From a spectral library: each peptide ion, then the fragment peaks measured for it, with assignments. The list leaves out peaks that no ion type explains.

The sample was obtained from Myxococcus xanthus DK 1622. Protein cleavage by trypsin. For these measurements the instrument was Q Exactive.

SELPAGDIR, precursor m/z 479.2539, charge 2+
70.066 51 immonium P
84.045 7 immonium E-H2O
86.097 100 immonium L/I
102.056 5 immonium E
141.102 5 int. PA-CO
169.097 5 int. PA
175.119 19 y(1)
189.087 31 a(2)
217.082 65 b(2)
226.119 5 int. PAG
288.203 45 y(2)
314.674 32 y(6)(2+)
330.168 3 b(3)
341.147 7 int. PAGD
460.252 7 y(4)
531.291 12 y(5)
628.341 52 y(6)
741.424 7 y(7)
Conf.: firm, 99%

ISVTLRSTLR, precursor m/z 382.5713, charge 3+
86.097 100 immonium L/I
112.087 2 immonium R-NH3
158.092 2 y(1)-NH3
159.113 16 int. SV-CO
173.129 10 a(2)
175.119 19 y(1)
187.108 5 int. SV
187.145 3 int. TL-CO
201.124 7 b(2)
215.138 1 int. TL
288.156 2 int. SVT
373.238 2 y(6)(2+)
423.762 9 y(7)(2+)
464.291 2 y(8)-H2O(2+)
473.295 24 y(8)(2+)
476.279 3 y(4)
507.806 5 y(9)-H2O(2+)
516.812 92 y(9)(2+)
615.356 3 y(5)-NH3
728.439 3 y(6)-NH3
829.486 7 y(7)-NH3
Conf.: firm, 99%

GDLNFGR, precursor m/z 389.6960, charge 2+
86.097 100 immonium L/I
88.040 4 immonium D
120.081 8 immonium F
145.060 5 a(2)
158.092 3 y(1)-NH3
173.056 8 b(2)
175.119 12 y(1)
232.140 10 y(2)
234.124 4 int. NF-CO
262.118 3 int. NF
379.209 20 y(3)
476.225 10 y(4)-NH3
493.252 30 y(4)
606.335 12 y(5)
Conf.: firm, 99%